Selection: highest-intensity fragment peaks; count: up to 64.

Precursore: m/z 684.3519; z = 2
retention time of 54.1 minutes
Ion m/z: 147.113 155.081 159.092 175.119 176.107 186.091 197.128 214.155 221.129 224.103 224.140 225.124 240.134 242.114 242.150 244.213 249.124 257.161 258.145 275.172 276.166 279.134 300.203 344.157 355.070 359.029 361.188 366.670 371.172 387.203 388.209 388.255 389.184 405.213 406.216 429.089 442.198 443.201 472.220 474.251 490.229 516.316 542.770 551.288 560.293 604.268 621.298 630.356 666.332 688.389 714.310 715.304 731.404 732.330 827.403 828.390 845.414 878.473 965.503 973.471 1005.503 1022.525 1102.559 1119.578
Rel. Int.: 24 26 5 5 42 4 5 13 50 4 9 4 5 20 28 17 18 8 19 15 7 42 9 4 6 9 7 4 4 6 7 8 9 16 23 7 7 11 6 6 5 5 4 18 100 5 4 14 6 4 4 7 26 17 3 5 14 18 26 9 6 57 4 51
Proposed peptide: FTPGSFTNQIQK
Estimated confidence: confident
Modifications: none; Precursor error: +0.8 ppm; Explained intensity: 63%; Backbone bonds with an ion: 10 of 11; From protein: Small ribosomal subunit protein uS2 (EHI_081410, C4M5A0); Residues: 110-121; Protein's organism: Entamoeba histolytica; Observed mass: 1366.689 Da
Interpreted peaks: y(1) = 147.113, int(PG) = 155.081, int(QI-CO) = 214.155, a(2) = 221.129, int(PGS-H2O) = 224.103, int(PGS) = 242.114, int(QI) = 242.150, b(2) = 249.124, y(2)-H2O = 257.161, y(2)-NH3 = 258.145, y(2) = 275.172, int(TNQ) = 344.157, y(3) = 388.255, int(PGSF) = 389.184, b(5)-H2O = 472.220, y(8)-H2O 2+ = 474.251, b(5) = 490.229, y(4) = 516.316, y(10)-H2O 2+ = 551.288, y(10) 2+ = 560.293, int(PGSFTN) = 604.268, y(5) = 630.356, y(6) = 731.404, y(7) = 878.473, y(8) = 965.503, y(9)-NH3 = 1005.503, y(9) = 1022.525, y(10)-NH3 = 1102.559, y(10) = 1119.578

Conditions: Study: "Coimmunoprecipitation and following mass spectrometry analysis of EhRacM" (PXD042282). This one is from Entamoeba histolytica HM-1:IMSS. Sample conditions: strain: HM-1:IMSS; material: trophozoites; genotype: empty vector (pEhEx-HA mock); treatment: DSP crosslinking; medium: BIS medium; extract: anti-HA co-immunoprecipitation eluate. The peptides come from proteins digested with trypsin. MS instrument: Orbitrap Fusion Lumos.